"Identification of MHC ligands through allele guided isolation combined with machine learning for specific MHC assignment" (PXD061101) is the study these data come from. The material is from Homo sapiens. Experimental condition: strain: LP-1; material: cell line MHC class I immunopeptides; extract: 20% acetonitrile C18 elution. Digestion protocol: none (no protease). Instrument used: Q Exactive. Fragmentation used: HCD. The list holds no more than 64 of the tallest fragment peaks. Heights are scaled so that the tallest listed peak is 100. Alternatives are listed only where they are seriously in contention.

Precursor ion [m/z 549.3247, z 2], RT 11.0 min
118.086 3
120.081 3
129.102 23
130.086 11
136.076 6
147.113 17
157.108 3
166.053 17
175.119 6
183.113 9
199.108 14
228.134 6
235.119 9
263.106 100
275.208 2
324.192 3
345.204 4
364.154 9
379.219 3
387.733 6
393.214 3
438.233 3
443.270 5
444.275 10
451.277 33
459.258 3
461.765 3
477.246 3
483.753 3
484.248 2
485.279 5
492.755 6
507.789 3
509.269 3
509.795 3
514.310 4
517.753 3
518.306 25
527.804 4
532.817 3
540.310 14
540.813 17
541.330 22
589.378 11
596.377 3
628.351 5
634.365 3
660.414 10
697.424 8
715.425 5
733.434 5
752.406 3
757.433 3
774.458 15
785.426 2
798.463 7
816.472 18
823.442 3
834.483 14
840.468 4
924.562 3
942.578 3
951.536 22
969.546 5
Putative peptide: (-17.03)-QVLNASRAKK
Reliability: 99%
Modifications: cyclisation to pyroglutamate on the N-terminus
Molecular formula: C47H84N16O14
Calculated mass: 1096.6353 Da
From protein: DnaJ homolog subfamily C member 2 (DNAJC2, Q99543)
Protein positions: 612-621
Protein's organism: Homo sapiens
Precursor neutral mass: 1096.635 Da
Stretches of unproven order: Q1-V2, S6-R7
Assignments: 129.102 y1-H2O | 951.536 b9 | 147.113 y1 | 540.813 precursor-NH3(2+) | 774.458 y7 | 130.086 y1-NH3 | 589.378 y5 | 444.275 y8(2+) | 660.414 y6 | 183.113 a2 | 387.733 y7(2+) | 443.270 internal SRAK | 324.192 b3 | 757.433 y7-NH3 | 509.269 b5 | 823.442 b8 | 752.406 b7 | 438.233 b4 | 379.219 y7-NH3(2+) | 275.208 y2